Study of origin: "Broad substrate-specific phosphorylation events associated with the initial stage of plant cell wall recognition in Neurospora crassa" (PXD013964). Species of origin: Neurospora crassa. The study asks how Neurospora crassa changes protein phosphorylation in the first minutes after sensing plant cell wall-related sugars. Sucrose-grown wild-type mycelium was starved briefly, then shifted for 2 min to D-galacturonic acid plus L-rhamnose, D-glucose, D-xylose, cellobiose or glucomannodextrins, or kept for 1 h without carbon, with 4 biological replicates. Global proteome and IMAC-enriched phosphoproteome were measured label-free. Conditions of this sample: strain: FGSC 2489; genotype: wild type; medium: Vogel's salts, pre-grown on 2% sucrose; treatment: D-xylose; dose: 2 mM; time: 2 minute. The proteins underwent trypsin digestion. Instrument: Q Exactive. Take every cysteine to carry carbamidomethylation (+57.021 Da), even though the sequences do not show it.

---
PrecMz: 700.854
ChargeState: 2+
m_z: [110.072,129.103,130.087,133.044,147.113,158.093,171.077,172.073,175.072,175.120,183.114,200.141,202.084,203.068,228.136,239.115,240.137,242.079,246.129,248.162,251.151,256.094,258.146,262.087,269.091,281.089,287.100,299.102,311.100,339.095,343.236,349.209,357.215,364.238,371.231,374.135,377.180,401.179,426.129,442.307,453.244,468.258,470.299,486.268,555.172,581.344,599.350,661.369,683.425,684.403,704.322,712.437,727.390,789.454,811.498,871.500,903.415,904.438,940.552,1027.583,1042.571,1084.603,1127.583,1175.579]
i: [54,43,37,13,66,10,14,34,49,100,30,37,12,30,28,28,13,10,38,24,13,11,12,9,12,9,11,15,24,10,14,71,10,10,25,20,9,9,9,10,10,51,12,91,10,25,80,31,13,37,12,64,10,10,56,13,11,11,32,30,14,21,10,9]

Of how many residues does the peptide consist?
Residue count: 13.

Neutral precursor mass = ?
Using (m/z − 1.00728) × 2, the mass is 1399.693 Da.

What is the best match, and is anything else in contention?
1. DSNGSEVILHTTK	0.99

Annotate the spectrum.
147.113	y1 +K
248.162	y2 +T
349.209	y3 +T
486.268	y4 +H
599.350	y5 +L
712.437	y6 +I
811.498	y7 +V
940.552	y8 +E
1027.583	y9 +S
1084.603	y10 +G
203.068	b2 +DS
374.135	b4 +NG
129.103	y1-H2O
130.087	y1-NH3
468.258	y4-H2O
581.344	y5-H2O
299.102	b3-H2O
175.072	a2
172.073	int. NG
202.084	int. SN
239.115	int. HT
251.151	int. LH
364.238	int. ILH
453.244	int. LHTT
110.072	H immonium

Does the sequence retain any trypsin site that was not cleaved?
Count: 0.

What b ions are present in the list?
b2 and b4.